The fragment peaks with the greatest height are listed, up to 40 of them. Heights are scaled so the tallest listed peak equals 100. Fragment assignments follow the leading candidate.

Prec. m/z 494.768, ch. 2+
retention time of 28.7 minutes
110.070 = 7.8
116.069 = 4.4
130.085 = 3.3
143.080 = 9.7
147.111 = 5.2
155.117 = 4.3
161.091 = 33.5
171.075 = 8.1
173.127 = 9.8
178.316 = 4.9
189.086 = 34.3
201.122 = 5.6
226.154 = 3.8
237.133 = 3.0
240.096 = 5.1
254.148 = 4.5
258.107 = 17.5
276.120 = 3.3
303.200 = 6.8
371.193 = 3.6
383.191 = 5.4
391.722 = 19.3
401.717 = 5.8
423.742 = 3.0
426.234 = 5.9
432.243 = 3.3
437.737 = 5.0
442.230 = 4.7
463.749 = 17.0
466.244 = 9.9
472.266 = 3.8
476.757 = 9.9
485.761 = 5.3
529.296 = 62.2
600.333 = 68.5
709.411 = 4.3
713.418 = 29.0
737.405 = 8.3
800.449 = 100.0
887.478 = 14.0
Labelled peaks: 147.111: y(1); 303.200: y(3); 432.243: y(4); 529.296: y(5); 600.333: y(6); 713.418: y(7); 800.449: y(8); 887.478: y(9); 189.086: b(2); 276.120: b(3); 130.085: y(1)-NH3; 391.722: y(8)-H2O(2+); 171.075: b(2)-H2O; 258.107: b(3)-H2O; 371.193: b(4)-H2O; 442.230: b(5)-H2O; 161.091: a(2); 485.761: prec-H2O(2+); 173.127: int SL-CO; 201.122: int SL; 383.191: int PEGV
Sequence: TSSLAPEGVK (prob. 99%)
Mods: none
Calculated monoisotopic mass: 987.5237 Da
Cleavages seen: 8 of 9
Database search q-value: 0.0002
Precursor neutral mass: 987.521 Da

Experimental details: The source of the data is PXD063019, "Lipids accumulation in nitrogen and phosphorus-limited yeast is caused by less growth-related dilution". The study covers Yarrowia lipolytica and Rhodotorula toruloides. enzyme=trypsin. Peptide fragmentation: HCD.